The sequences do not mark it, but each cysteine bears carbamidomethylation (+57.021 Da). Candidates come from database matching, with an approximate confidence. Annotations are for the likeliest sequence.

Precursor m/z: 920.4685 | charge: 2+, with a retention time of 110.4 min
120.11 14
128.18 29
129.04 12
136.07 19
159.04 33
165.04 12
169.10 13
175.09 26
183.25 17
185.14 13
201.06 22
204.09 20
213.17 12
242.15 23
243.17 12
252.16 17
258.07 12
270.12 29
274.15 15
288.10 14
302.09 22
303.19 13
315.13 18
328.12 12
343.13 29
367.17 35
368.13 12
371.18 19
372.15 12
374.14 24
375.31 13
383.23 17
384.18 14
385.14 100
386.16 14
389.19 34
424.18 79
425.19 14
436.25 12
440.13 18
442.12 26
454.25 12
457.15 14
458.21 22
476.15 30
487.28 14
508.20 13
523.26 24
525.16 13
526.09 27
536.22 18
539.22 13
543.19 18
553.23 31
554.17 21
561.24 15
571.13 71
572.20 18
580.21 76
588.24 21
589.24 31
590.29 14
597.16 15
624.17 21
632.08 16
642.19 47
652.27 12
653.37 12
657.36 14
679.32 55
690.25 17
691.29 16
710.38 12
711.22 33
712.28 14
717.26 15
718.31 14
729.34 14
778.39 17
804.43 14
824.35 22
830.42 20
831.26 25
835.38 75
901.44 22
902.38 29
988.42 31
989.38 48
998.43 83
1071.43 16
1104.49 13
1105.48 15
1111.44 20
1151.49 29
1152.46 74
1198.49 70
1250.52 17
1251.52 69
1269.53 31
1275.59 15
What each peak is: b3 = 385.14, y10 = 998.43, y4 = 424.18, y6 = 580.21, y9 = 835.38, b4 = 571.13, y12 = 1198.49, y7 = 679.32, b5 = 642.19, y3 = 367.17, imm. W = 159.04, b6-H2O = 711.22, y13 = 1269.53, b4-H2O = 553.23, b2 = 270.12, y5 = 523.26, a2 = 242.15, b7-H2O = 824.35, b5-H2O = 624.17, y2 = 204.09, y11 = 1111.44, imm. Y = 136.07, a4 = 543.19, b4 iso1 = 572.20, y8 = 778.39, b3 iso1 = 386.16, b6 = 729.34, y4 iso1 = 425.19
Rank 1: (+42.01)-LNDWASIYGVVGVGYGK [fairly high]
Mods: acetylation on the N-terminus
Backbone bonds with an ion: 14 of 16

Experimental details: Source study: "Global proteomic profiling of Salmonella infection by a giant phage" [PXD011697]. Species: Salmonella phage SPN3US. Recorded for this sample: material: cells; medium: M9CA medium with glucose. The enzyme used for digestion was trypsin. For these measurements the instrument was Orbitrap Fusion Lumos. Fragments were measured at unit resolution, so match them within 0.5 m/z.